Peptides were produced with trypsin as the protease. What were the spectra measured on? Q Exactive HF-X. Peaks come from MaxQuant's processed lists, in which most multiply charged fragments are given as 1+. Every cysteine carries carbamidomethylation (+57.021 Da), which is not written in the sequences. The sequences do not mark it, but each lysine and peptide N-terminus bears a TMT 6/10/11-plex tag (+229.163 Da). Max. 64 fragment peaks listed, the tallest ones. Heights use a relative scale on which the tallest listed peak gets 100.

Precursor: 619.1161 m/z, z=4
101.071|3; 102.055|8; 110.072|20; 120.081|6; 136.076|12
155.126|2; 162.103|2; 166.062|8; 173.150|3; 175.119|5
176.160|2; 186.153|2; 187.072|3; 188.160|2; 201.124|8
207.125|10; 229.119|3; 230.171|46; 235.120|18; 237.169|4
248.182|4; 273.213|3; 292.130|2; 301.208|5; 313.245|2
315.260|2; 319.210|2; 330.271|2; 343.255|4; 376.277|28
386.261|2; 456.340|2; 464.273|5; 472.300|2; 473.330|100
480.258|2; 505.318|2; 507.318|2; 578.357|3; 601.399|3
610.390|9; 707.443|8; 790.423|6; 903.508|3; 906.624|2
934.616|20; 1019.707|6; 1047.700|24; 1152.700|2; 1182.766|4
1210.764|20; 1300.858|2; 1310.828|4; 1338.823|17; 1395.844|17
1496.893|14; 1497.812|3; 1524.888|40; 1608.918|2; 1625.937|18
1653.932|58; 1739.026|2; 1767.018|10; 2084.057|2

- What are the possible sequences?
  AYIKIYQGEELPHPK (firm)

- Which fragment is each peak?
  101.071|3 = imm(Q); 102.055|8 = imm(E); 110.072|20 = imm(H); 120.081|6 = unknown; 136.076|12 = imm(Y)
155.126|2 = unknown; 162.103|2 = unknown; 166.062|8 = unknown; 173.150|3 = unknown; 175.119|5 = unknown
176.160|2 = unknown; 186.153|2 = unknown; 187.072|3 = internal GE; 188.160|2 = unknown; 201.124|8 = unknown
207.125|10 = internal PH-CO; 229.119|3 = unknown; 230.171|46 = intact tag; 235.120|18 = internal PH; 237.169|4 = y(2)++
248.182|4 = unknown; 273.213|3 = a(1); 292.130|2 = internal YQ; 301.208|5 = b(1); 313.245|2 = unknown
315.260|2 = unknown; 319.210|2 = unknown; 330.271|2 = unknown; 343.255|4 = unknown; 376.277|28 = y(1)
386.261|2 = unknown; 456.340|2 = unknown; 464.273|5 = b(2); 472.300|2 = unknown; 473.330|100 = y(2)
480.258|2 = unknown; 505.318|2 = unknown; 507.318|2 = unknown; 578.357|3 = unknown; 601.399|3 = unknown
610.390|9 = y(3); 707.443|8 = y(4); 790.423|6 = unknown; 903.508|3 = unknown; 906.624|2 = a(4)
934.616|20 = b(4); 1019.707|6 = a(5); 1047.700|24 = b(5); 1152.700|2 = unknown; 1182.766|4 = a(6)
1210.764|20 = b(6); 1300.858|2 = unknown; 1310.828|4 = a(7); 1338.823|17 = b(7); 1395.844|17 = b(8)
1496.893|14 = a(9); 1497.812|3 = unknown; 1524.888|40 = b(9); 1608.918|2 = unknown; 1625.937|18 = a(10)
1653.932|58 = b(10); 1739.026|2 = a(11); 1767.018|10 = b(11); 2084.057|2 = unknown

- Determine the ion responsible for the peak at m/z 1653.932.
  It is b(10) at m/z 1653.932: the first 10 residues (AYIKIYQGEE), charge 1+.

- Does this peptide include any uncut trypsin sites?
  The number of missed sites is 1: after K4.

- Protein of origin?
  Atlastin-1 (ATL1, Q8WXF7), residues 331 to 345; the same sequence is also encoded elsewhere (other genes: 1).

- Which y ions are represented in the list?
  y1, y2, y3 and y4.